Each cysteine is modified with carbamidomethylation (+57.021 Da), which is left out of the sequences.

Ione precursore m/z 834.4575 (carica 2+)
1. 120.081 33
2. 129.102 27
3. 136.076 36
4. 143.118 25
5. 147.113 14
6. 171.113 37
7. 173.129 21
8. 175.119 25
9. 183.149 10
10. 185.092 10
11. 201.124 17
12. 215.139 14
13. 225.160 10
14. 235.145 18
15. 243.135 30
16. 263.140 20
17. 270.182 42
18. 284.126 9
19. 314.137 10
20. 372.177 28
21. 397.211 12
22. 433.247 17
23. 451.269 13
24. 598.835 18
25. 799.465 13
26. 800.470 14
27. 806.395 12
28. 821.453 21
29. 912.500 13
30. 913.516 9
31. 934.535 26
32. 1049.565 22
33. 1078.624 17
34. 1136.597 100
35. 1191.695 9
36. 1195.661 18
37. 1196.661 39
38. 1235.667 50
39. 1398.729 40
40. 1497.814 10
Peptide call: AVVYVSDIQELYIR
Match confidence: 99%
Formula: C77H122N18O23; Monoisotopic mass: 1666.8930 Da; Error: +4.4 ppm; Share of listed intensity explained: 59%; Bonds covered: 9 of 13; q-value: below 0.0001; Order taken from the database: A1-V2, Q9-L11, Y12-I13
Annotation: 175.119: y1+, 451.269: y3+, 821.453: y6+, 934.535: y7+, 1049.565: y8+, 1136.597: y9+, 1235.667: y10+, 1398.729: y11+, 171.113: b2+, 270.182: b3+, 433.247: b4+, 143.118: a2+, 215.139: internal EL-CO, 235.145: internal VY-CO, 243.135: internal EL, 263.140: internal VY, 136.076: Y immonium

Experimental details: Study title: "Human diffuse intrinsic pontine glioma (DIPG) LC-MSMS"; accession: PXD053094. Taxon: Homo sapiens. Sample details: material: anti-Flag immunoprecipitate from whole-cell lysate; extract: Flag affinity pull-down, SDS-PAGE gel bands. The digestion used trypsin. MS instrument: Q Exactive HF | fragmentation: HCD.